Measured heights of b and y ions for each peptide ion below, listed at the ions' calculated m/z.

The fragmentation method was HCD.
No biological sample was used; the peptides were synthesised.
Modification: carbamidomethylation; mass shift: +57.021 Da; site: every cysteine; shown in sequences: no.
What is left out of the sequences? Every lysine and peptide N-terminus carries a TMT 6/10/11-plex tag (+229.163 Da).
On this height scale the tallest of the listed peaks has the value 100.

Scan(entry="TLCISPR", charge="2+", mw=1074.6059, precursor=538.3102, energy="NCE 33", mzs=[175.119, 272.172, 331.218, 359.204, 444.302, 472.288, 604.333, 632.318, 717.417, 745.403, 804.449], intensities=[33, 22, 29, 11, 23, 11, 68, 21, 54, 37, 100], ann=["y1", "y2", "b1", "y3", "b2", "y4", "b3", "y5", "b4", "y6", "b5"])

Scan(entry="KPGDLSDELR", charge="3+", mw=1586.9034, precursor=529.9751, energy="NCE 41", mzs=[175.119, 288.203, 294.218, 342.744, 371.255, 417.246, 428.768, 485.310, 528.826, 532.273, 586.340, 587.428, 619.305, 650.861, 732.389, 847.416, 856.529, 904.437, 1001.490, 1171.672], intensities=[75, 85, 25, 1, 4, 52, 99, 11, 11, 5, 100, 16, 12, 20, 61, 6, 3, 12, 68, 2], ann=["y1", "y2", "b1++", "b2++", "b3++", "y3", "b4++", "b5++", "b6++", "y4", "b7++", "b1", "y5", "b8++", "y6", "y7", "b4", "y8", "y9", "b7"])

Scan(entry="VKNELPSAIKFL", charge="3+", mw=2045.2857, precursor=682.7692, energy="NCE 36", mzs=[132.102, 279.170, 329.239, 343.752, 400.773, 465.295, 502.821, 521.837, 570.363, 613.879, 636.428, 649.398, 705.940, 749.512, 820.549, 859.534, 907.581, 929.582, 1004.634, 1042.666, 1117.718, 1297.788, 1410.872], intensities=[4, 2, 6, 3, 7, 100, 6, 61, 5, 10, 15, 12, 5, 6, 5, 4, 6, 7, 27, 6, 3, 1, 1], ann=["y1", "y2", "b1", "b2++", "b3++", "b4++", "y7++", "b5++", "b6++", "b7++", "y3", "b8++", "b9++", "y4", "y5", "y11++", "y6", "b4", "y7", "b5", "y8", "b8", "b9"])

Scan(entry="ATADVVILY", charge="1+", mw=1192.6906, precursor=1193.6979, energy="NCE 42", mzs=[301.207, 402.255, 473.292, 588.319, 687.387, 786.456], intensities=[10, 8, 5, 100, 20, 7], ann=["b1", "b2", "b3", "b4", "b5", "b6"])

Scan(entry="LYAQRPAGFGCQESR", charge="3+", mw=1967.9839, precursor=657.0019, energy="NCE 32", mzs=[175.119, 262.151, 343.254, 391.194, 431.261, 442.190, 506.318, 515.306, 519.252, 543.817, 554.746, 577.355, 617.351, 645.861, 679.283, 705.413, 725.877, 732.344, 736.304, 789.906, 813.876, 854.427, 883.373, 897.943, 940.394, 1011.431, 1108.484], intensities=[30, 80, 19, 3, 62, 2, 18, 3, 4, 6, 15, 21, 13, 13, 3, 13, 26, 11, 14, 27, 40, 100, 5, 24, 16, 9, 59], ann=["y1", "y2", "b1", "y3", "b5++", "y7++", "b2", "b7++", "y4", "b8++", "y10++", "b3", "b9++", "b10++", "y5", "b4", "b11++", "y13++", "y6", "b12++", "y14++", "b13++", "y7", "b14++", "y8", "y9", "y10"])

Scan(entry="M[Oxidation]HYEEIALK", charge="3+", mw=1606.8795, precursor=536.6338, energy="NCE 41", mzs=[257.636, 339.168, 376.276, 377.206, 403.689, 468.210, 489.360, 514.265, 524.752, 560.397, 673.481, 677.328, 802.524, 806.370, 931.566, 935.413], intensities=[26, 23, 100, 24, 55, 37, 77, 85, 2, 95, 19, 7, 10, 7, 5, 9], ann=["b2++", "b3++", "y1", "b1", "b4++", "b5++", "y2", "b2", "b6++", "y3", "y4", "b3", "y5", "b4", "y6", "b5"])

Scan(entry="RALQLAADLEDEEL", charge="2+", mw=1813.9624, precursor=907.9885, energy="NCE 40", mzs=[132.102, 386.271, 457.308, 477.308, 534.822, 570.393, 591.364, 655.885, 698.451, 713.399, 777.920, 811.535, 882.572, 953.609, 1068.636, 1181.720, 1310.763, 1425.790], intensities=[7, 8, 3, 11, 100, 6, 7, 7, 9, 16, 1, 6, 6, 3, 26, 1, 1, 4], ann=["y1", "b1", "b2", "b7++", "b8++", "b3", "b9++", "b10++", "b4", "b11++", "b12++", "b5", "b6", "b7", "b8", "b9", "b10", "b11"])

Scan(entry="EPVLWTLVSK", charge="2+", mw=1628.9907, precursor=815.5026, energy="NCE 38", mzs=[359.213, 376.276, 456.266, 463.308, 555.334, 562.376, 636.400, 668.418, 675.460, 776.508, 854.497, 955.545, 962.587, 1068.629, 1075.671, 1167.698, 1174.740, 1254.729, 1271.792], intensities=[100, 19, 12, 47, 29, 27, 2, 33, 19, 31, 13, 10, 24, 7, 11, 6, 2, 2, 20], ann=["b1", "y1", "b2", "y2", "b3", "y3", "y9++", "b4", "y4", "y5", "b5", "b6", "y6", "b7", "y7", "b8", "y8", "b9", "y9"])

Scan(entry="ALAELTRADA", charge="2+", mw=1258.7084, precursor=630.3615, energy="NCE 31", mzs=[205.082, 276.119, 301.207, 414.291, 432.220, 485.328, 492.806, 528.324, 533.268, 585.838, 614.371, 646.352, 727.455, 775.394, 828.503, 846.432, 959.516], intensities=[4, 1, 19, 12, 2, 9, 22, 7, 3, 100, 27, 12, 13, 4, 4, 7, 8], ann=["y2", "y3", "b1", "b2", "y4", "b3", "b7++", "b8++", "y5", "b9++", "b4", "y6", "b5", "y7", "b6", "y8", "y9"])

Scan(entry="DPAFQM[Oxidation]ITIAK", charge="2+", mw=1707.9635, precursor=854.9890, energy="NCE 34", mzs=[345.197, 376.276, 442.250, 447.313, 513.287, 560.397, 634.368, 660.355, 661.445, 682.894, 774.529, 788.414, 921.564, 935.449, 1048.533, 1049.623, 1149.581, 1196.691, 1262.665, 1333.702, 1364.781], intensities=[100, 32, 4, 40, 18, 16, 1, 20, 29, 10, 15, 22, 4, 4, 3, 3, 2, 1, 1, 1, 5], ann=["b1", "y1", "b2", "y2", "b3", "y3", "y9++", "b4", "y4", "y10++", "y5", "b5", "y6", "b6", "b7", "y7", "b8", "y8", "b9", "b10", "y10"])

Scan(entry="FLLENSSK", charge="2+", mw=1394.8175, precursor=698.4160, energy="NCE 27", mzs=[376.276, 377.239, 463.308, 490.323, 550.340, 603.407, 664.383, 732.449, 793.425, 846.492, 906.509, 933.524, 1019.593, 1020.556], intensities=[38, 99, 23, 100, 34, 87, 89, 76, 100, 19, 90, 19, 71, 41], ann=["y1", "b1", "y2", "b2", "y3", "b3", "y4", "b4", "y5", "b5", "y6", "b6", "y7", "b7"])